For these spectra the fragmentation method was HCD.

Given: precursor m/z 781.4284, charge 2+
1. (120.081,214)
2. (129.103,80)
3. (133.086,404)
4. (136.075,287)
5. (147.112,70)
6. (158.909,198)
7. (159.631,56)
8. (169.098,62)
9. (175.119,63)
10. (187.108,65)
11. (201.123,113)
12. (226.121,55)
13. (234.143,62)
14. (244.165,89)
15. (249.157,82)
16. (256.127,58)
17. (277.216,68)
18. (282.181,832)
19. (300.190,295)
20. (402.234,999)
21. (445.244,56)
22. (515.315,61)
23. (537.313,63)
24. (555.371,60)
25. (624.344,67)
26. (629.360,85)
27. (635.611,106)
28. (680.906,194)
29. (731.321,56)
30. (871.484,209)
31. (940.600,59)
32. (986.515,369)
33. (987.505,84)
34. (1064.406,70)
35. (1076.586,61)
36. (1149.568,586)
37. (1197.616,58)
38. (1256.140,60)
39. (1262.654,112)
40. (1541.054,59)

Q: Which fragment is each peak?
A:
| m/z | ion |
|---|---|
| 129.103 | y(1)-18 |
| 136.075 | immonium Y |
| 147.112 | y(1) |
| 169.098 | b(2)-18 |
| 187.108 | b(2) |
| 201.123 | internal-SL |
| 234.143 | y(2) |
| 256.127 | internal-PAS |
| 282.181 | b(3)-18 |
| 300.190 | b(3) |
| 402.234 | y(4) |
| 515.315 | y(5) |
| 629.360 | y(6) |
| 871.484 | y(8) |
| 986.515 | y(9) |
| 1149.568 | y(10) |
| 1262.654 | y(11) |

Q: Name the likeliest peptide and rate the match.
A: VSLLYDLENLPASK, 99%

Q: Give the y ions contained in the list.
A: y1, y2, y4, y5, y6, y8, y9, y10 and y11.